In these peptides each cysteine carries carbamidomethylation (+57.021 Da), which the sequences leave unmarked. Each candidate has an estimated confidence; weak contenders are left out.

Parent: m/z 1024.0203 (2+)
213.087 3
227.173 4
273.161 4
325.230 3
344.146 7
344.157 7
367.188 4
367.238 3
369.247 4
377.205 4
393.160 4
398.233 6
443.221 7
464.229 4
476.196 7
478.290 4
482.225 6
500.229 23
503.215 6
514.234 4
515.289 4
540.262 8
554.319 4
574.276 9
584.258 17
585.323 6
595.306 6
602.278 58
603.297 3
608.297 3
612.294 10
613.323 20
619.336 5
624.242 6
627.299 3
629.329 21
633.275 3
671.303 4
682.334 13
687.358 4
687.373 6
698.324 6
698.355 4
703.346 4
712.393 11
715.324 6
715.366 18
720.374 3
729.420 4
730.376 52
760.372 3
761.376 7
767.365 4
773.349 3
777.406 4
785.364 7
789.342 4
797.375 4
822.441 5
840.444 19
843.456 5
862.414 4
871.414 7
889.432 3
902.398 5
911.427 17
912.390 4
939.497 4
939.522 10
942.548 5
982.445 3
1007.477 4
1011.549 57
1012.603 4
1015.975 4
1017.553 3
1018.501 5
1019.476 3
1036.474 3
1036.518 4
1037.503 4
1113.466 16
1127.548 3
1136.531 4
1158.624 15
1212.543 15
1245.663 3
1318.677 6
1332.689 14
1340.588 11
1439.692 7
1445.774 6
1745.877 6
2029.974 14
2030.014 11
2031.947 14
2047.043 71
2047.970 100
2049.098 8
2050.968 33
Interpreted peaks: 503.215 = b5 | 602.278 = b6 | 612.294 = y5-NH3 | 629.329 = y5 | 687.373 = a7 | 715.366 = b7 | 730.376 = y6 | 785.364 = b8-NH3 | 843.456 = y7 | 871.414 = b9-H2O | 889.432 = b9 | 1011.549 = y9 | 1018.501 = b10-H2O | 1019.476 = b10-NH3 | 1158.624 = y10 | 1245.663 = y11 | 1332.689 = y12 | 1445.774 = y13 | 2047.043 = prec
First choice: AETSNVISSFPAITPDLER
How sure: 99%
Mods: none
Elemental formula: C89H143N23O32
Share of listed intensity explained: 36%
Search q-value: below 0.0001
Source protein: TonB-dependent outer membrane receptor (CCNA_02106, A0A0H3C874)
Position in protein: 637-655
Organism: Caulobacter vibrioides
Measured neutral mass: 2046.026 Da
Residues the ladder does not order: A1-N5, P11-A12, P15-R19
Probable second peptide in the scan: ILFMNTGPDFPTSSYETK/2 at m/z 1024.49, with 377.205 = y3 | 627.299 = y5 | 720.374 = b6 | 777.406 = b7

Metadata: Sample from Caulobacter vibrioides NA1000. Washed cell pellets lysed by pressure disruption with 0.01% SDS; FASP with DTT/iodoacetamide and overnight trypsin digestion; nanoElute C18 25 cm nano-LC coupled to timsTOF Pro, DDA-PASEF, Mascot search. Sample details: strain: NA1000; material: whole cells. Digestion of the proteins employed trypsin. Instrument = timsTOF Pro.